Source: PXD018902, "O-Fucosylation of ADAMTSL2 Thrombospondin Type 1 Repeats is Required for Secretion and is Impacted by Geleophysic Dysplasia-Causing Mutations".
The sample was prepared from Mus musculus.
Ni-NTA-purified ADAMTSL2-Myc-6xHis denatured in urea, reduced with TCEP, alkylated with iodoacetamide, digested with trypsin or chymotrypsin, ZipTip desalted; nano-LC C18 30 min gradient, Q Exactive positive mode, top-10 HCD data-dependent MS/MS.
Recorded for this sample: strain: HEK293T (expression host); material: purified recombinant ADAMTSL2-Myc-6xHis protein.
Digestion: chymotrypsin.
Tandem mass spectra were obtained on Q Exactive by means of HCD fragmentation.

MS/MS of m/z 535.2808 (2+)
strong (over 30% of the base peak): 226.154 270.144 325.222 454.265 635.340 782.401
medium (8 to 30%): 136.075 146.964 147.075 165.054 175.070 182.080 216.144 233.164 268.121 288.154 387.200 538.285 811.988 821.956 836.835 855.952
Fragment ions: 136.075 (immonium Y), 147.075 (a2), 175.070 (b2), 182.080 (y1), 226.154 (int(PK)), 270.144 (b3-H2O), 288.154 (b3), 325.222 (int(PKV)), 454.265 (int(PKVE)), 538.285 (y4), 635.340 (y5), 782.401 (y6)
ID: SSLFPKVEY, probability 99%
Chemical formula: C51H76N10O15 | Mass error: -2.0 ppm | Matched intensity: 81% | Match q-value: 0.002 | Source protein: Dipeptidyl peptidase 9 (Dpp9, Q8BVG4) | Location: 342-350 | Taxon: Mus musculus | Precursor neutral mass: 1068.547 Da | Residues the ladder does not order: K6-E8